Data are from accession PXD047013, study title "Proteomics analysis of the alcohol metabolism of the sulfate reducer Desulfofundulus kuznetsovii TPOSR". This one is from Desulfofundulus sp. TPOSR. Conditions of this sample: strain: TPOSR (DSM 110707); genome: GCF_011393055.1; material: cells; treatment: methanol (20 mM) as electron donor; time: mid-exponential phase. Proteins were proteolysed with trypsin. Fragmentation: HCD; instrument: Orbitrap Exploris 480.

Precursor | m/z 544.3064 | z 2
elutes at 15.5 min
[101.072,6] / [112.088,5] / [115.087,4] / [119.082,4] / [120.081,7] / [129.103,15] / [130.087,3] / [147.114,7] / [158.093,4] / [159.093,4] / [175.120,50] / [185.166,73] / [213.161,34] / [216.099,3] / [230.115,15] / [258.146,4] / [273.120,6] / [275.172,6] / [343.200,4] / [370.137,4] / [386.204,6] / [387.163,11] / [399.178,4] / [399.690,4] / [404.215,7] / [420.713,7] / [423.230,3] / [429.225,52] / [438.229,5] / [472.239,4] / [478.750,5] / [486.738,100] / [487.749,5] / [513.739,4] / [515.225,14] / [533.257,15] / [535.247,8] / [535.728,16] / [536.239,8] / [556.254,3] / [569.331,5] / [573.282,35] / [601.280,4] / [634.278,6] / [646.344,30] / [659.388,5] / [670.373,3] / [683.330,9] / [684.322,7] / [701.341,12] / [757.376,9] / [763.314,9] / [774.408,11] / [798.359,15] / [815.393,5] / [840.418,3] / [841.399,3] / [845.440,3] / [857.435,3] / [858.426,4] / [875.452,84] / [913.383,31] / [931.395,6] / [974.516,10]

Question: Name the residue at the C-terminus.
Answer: K, lysine.

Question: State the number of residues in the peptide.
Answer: 9 residues long.

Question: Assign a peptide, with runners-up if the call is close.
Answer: LVTQLEEQK
Probability: 0.99

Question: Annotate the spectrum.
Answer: 101.072 (Q immonium); 129.103 (y1-18); 130.087 (y1-17); 147.114 (y1); 185.166 (a2); 213.161 (b2); 230.115 (int TQ); 258.146 (y2-17); 275.172 (y2); 343.200 (int TQL); 386.204 (y3-18); 404.215 (y3); 429.225 (y7-18^2+); 438.229 (y7^2+); 472.239 (int TQLE); 533.257 (y4); 646.344 (y5); 757.376 (y6-17); 774.408 (y6); 857.435 (y7-18); 858.426 (y7-17); 875.452 (y7); 974.516 (y8)